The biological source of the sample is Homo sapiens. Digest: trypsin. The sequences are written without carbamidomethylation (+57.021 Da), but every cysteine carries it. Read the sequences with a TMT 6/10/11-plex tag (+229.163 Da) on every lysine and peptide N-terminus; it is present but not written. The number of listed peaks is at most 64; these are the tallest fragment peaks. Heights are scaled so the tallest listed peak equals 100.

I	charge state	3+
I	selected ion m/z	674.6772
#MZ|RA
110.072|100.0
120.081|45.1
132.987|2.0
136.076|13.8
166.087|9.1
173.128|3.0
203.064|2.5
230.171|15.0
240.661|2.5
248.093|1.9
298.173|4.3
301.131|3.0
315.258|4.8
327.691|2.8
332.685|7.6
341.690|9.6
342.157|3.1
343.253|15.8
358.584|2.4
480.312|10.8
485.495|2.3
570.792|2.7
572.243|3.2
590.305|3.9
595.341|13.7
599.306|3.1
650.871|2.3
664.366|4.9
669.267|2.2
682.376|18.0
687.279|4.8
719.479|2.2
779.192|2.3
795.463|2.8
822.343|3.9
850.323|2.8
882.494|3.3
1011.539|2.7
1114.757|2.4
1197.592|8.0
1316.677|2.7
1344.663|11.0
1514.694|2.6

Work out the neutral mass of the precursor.
The expression (m/z − 1.00728) × 3 evaluates to 2021.010 Da.

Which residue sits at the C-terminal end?
The residue is phenylalanine (F).

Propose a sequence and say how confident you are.
LHDSISEEGFHYLVF (near certain, 99%)

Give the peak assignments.
| m/z | ion |
|---|---|
| 110.07 | Imm-H |
| 120.08 | Imm-F |
| 136.08 | Imm-Y |
| 166.09 | y1 |
| 230.17 | cleaved tag |
| 240.66 | b2++ |
| 298.17 | b3++ |
| 301.13 | internal HY |
| 315.26 | a1 |
| 332.69 | b4-H2O++ |
| 341.69 | b4++ |
| 342.16 | internal GFH |
| 343.25 | b1 |
| 480.31 | b2 |
| 570.79 | b8++ |
| 590.31 | b9-H2O++ |
| 595.34 | b3 |
| 599.31 | b9++ |
| 664.37 | b4-H2O |
| 682.38 | b4 |
| 795.46 | b5 |
| 882.49 | b6 |
| 1011.54 | b7 |
| 1197.59 | b9 |
| 1316.68 | a10 |
| 1344.66 | b10 |